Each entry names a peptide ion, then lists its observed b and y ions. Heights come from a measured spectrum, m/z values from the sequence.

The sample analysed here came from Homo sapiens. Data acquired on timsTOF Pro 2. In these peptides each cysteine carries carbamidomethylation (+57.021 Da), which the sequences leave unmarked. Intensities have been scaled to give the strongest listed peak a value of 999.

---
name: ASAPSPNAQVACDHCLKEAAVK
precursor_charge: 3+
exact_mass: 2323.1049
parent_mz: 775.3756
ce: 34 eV
mz_array: [327.166,414.198,528.287,625.294,645.393,701.334,750.869,758.477,814.898,824.390,850.416,923.458,955.964,999.480,1039.973,1048.007,1083.525]
intensity_array: [999,680,924,701,627,808,861,584,627,553,872,531,638,946,893,808,733]
assignment: ["b4","b5","y9++","b7","y6","y12++","y13++","y7","y14++","b9","y15++","b10","y17++","y18++","b20++","y19++","y20++"]

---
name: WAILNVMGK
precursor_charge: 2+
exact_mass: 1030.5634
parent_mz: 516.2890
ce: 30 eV
mz_array: [258.124,335.175,371.208,434.243,548.286,598.335,661.370,697.403,774.454,828.444,845.491]
intensity_array: [712,749,620,842,564,583,999,574,805,83,583]
assignment: ["b2","y3","b3","y4","y5","b5","y6","b6","y7","b7","y8"]

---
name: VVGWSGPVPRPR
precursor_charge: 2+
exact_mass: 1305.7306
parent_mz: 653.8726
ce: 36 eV
mz_array: [272.172,442.245,529.277,586.298,721.447,778.468,782.420,865.500,1035.573,1108.601,1132.626]
intensity_array: [703,330,719,457,999,500,483,914,508,432,76]
assignment: ["y2","b4","b5","b6","y6","y7","b8","y8","b10","y10","b11"]

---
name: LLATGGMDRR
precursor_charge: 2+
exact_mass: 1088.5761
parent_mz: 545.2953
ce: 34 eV
mz_array: [331.220,399.260,446.247,634.309,691.330,759.371,792.378,863.415,915.472]
intensity_array: [372,391,236,400,386,159,468,999,174]
assignment: ["y2","b4","y3","y5","y6","b8","y7","y8","b9"]

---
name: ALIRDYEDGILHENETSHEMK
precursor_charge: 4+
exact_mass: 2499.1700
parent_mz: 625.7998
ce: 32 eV
mz_array: [517.251,544.255,552.735,569.341,621.264,631.287,677.806,732.334,732.404,734.348,762.859,763.386,820.373,820.407,861.377,861.446,884.929,975.420,976.473,978.969,1033.495,1104.463,1146.579,1241.521,1354.606]
intensity_array: [652,557,353,408,455,347,673,353,666,415,598,401,999,612,204,469,673,550,360,741,510,503,482,428,68]
assignment: ["b9++","y4","y9++","b5","y10++","y5","y11++","y6","b6","y12++","y13++","b13++","y14++","b14++","y7","b7","b15++","y8","b8","b17++","b9","y9","b10","y10","y11"]

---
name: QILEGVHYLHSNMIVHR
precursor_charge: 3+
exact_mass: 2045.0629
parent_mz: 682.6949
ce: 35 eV
mz_array: [312.178,328.189,355.234,411.246,497.256,524.330,553.798,635.330,655.371,703.859,769.414,777.425,781.904,846.425,856.446,902.967,993.505,1053.573,1106.589,1269.652]
intensity_array: [892,598,812,419,803,401,446,731,705,999,616,490,794,589,98,401,259,187,419,401]
assignment: ["y2","y5++","b3","y3","y8++","y4","y9++","y10++","y5","y11++","y6","b7","y13++","y14++","y7","y15++","y8","b9","y9","y10"]

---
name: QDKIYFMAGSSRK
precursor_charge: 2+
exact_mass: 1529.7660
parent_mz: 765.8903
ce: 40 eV
mz_array: [372.188,485.272,605.337,648.335,736.377,795.404,883.445,997.481,1046.509,1159.593]
intensity_array: [810,999,577,666,677,744,544,400,655,488]
assignment: ["b3","b4","y6","b5","y7","b6","y8","b8","y9","y10"]

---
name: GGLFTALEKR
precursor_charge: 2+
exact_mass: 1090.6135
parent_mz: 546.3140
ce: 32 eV
mz_array: [228.134,375.203,432.257,476.250,545.341,616.378,717.425,864.494,977.578]
intensity_array: [516,528,297,322,290,516,999,902,470]
assignment: ["b3","b4","y3","b5","y4","y5","y6","y7","y8"]

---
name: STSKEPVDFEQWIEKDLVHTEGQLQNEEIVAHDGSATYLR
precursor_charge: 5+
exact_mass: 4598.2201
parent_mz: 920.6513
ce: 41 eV
mz_array: [404.214,510.249,533.257,545.767,595.302,651.844,710.383,717.830,729.378,767.405,774.372,837.908,838.894,844.405,882.432,901.937,902.941,958.479,991.473,1019.490,1051.019,1090.528,1115.540,1120.516,1189.596,1248.574,1676.334]
intensity_array: [564,584,299,707,387,537,251,462,204,408,999,313,326,707,571,387,564,619,408,326,550,380,353,829,408,258,61]
assignment: ["b4","y9++","b5","y10++","y11++","y12++","y6","b12++","b7","y7","b13++","y15++","b14++","b8","y8","y16++","b15++","y17++","b9","y9","y19++","y10","y20++","b10","y11","b11","y29++"]

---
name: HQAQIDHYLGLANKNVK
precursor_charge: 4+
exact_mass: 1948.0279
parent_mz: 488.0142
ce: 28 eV
mz_array: [266.125,337.162,360.224,415.699,465.220,478.798,488.319,497.230,553.773,560.330,578.305,582.283,602.362,638.825,673.399,674.344,686.373,693.331,742.915,786.483,795.413,830.390,843.505,956.589,993.454]
intensity_array: [150,437,369,276,480,276,116,562,301,446,335,388,999,315,524,398,543,291,252,281,325,412,699,252,179]
assignment: ["b2","b3","y3","b7++","b4","y9++","y4","b8++","b9++","y10++","b5","b10++","y5","b11++","y6","b12++","y12++","b6","y13++","y7","b14++","b7","y8","y9","b8"]